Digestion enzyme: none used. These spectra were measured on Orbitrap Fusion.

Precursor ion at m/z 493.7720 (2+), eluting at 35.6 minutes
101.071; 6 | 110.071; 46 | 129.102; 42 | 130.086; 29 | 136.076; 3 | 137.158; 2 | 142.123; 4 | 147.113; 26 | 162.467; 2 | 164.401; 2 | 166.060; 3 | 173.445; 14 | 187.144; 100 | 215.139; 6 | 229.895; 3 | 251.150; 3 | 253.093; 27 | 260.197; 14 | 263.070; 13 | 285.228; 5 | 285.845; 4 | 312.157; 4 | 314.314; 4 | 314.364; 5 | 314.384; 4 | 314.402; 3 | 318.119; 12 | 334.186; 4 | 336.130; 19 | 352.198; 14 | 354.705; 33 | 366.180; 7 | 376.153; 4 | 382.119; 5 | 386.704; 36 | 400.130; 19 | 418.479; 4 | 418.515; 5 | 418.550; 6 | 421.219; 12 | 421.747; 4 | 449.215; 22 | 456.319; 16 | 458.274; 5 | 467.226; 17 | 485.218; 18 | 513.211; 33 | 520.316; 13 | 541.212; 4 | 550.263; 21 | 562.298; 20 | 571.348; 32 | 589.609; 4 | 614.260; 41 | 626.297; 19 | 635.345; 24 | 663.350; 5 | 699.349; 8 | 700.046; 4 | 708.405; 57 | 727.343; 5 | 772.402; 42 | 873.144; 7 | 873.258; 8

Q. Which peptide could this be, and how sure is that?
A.
1. TLHDM(ox)ILK, probability 0.99

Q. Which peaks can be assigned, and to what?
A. imm H = 110.071, y1-H2O = 129.102, y1-NH3 = 130.086, y1 = 147.113, a2 = 187.144, b2 = 215.139, internal LH = 251.150, internal HD = 253.093, y2 = 260.197, internal DM(ox) = 263.070, b3-H2O = 334.186, b3 = 352.198, y6-CH4SO++ = 354.705, internal LHD = 366.180, internal DM(ox)I = 376.153, y6++ = 386.704, internal HDM(ox) = 400.130, b4-H2O = 449.215, y4-CH4SO = 456.319, b4 = 467.226, internal LHDM(ox) = 513.211, y4 = 520.316, b5-CH4SO = 550.263, y5-CH4SO = 571.348, b5 = 614.260, y5 = 635.345, b6-CH4SO = 663.350, a6 = 699.349, y6-CH4SO = 708.405, b6 = 727.343, y6 = 772.402

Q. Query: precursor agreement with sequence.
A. The computed m/z is 493.7706; the error is therefore +2.8 ppm.

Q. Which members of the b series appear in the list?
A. b2, b3, b4, b5 and b6.

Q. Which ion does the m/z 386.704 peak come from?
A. m/z: 386.704 | Ion: y6++ | Description: the last 6 residues (HDMILK), charge 2+

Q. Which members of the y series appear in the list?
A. y1, y2, y4, y5 and y6.